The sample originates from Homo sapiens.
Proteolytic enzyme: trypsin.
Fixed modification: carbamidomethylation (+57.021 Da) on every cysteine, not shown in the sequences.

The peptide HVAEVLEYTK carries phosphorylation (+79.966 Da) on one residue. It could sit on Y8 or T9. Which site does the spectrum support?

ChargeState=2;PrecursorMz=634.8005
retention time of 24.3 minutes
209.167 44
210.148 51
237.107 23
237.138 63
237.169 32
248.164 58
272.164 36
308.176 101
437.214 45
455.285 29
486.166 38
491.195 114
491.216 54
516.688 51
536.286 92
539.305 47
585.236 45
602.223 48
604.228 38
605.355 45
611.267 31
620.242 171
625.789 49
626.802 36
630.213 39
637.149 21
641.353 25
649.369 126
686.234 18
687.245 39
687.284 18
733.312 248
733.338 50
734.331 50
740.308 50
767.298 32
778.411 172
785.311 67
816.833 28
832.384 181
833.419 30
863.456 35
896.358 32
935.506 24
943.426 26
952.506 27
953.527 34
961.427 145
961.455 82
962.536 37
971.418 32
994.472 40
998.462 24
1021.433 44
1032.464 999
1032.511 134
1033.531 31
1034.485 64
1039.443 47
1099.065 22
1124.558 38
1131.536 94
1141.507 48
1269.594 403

Agreement with y2 at 248.164 and b8 at 1021.433 is found for Y8 but not for T9. Y8 bears the modification, and the peptide is HVAEVLEY[Phospho]TK.

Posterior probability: 99%
Fragment annotation:
* 237.138 = b2
* 248.164 = y2
* 308.176 = b3
* 437.214 = b4
* 486.166 = internal-LEY[Phospho]
* 491.195 = y3
* 536.286 = b5
* 585.236 = internal-VLEY[Phospho]
* 602.223 = y4-H2O
* 620.242 = y4
* 625.789 = precursor-H2O²⁺
* 649.369 = b6
* 733.312 = y5
* 778.411 = b7
* 832.384 = y6
* 943.426 = y7-H2O
* 961.427 = y7
* 1021.433 = b8
* 1032.464 = y8
* 1131.536 = y9